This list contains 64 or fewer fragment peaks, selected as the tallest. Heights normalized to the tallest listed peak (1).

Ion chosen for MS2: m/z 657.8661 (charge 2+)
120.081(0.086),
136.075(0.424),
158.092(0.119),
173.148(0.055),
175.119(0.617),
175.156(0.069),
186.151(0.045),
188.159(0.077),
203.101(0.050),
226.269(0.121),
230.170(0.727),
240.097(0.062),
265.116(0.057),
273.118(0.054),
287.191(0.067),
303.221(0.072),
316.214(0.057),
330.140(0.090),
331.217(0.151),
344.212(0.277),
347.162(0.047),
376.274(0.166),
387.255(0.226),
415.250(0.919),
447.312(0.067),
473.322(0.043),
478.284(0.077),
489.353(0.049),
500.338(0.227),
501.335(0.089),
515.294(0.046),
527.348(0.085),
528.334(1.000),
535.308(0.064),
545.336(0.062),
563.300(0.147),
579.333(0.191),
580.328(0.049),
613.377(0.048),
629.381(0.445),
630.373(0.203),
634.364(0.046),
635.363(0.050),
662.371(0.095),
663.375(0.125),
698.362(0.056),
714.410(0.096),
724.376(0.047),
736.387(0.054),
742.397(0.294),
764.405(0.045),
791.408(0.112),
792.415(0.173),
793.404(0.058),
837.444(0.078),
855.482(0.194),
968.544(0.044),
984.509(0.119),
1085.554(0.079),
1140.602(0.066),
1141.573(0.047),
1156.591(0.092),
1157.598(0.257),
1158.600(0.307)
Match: [+229.1629]-TFTYLLGDR (firm, 99%)
Mods: a TMT 6/10/11-plex tag on the N-terminus
Formula: C58[13C]4H96N13[15N]O17
Share of listed intensity explained: 35%
Backbone bonds with an ion: 7 of 8
Protein match: Persulfide dioxygenase ETHE1, mitochondrial (ETHE1, O95571)
Protein positions: 35-43
Peak annotations: 230.170 = tag ion, 175.119 = y1, 136.075 = imm Y, 742.397 = b4, 855.482 = b5, 579.333 = b3, 331.217 = b1, 984.509 = y8, 158.092 = y1-NH3, 330.140 = y3-NH3, 120.081 = imm F, 837.444 = y7, 478.284 = b2, 303.221 = a1, 1140.602 = b8, 273.118 = y2-NH3, 736.387 = y6, 347.162 = y3, 724.376 = b4-H2O

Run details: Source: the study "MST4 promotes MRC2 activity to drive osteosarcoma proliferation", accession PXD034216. The sample was sourced from Homo sapiens. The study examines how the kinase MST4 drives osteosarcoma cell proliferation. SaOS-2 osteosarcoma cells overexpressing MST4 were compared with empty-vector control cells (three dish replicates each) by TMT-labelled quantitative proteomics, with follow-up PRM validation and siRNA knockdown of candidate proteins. Experimental condition: strain: SaOS-2; material: osteosarcoma cells; tmt mix: MST4 overexpression and empty vector control, three replicates each. Proteins were proteolysed with trypsin. The instrument in this experiment was Orbitrap Fusion; ions were fragmented by HCD.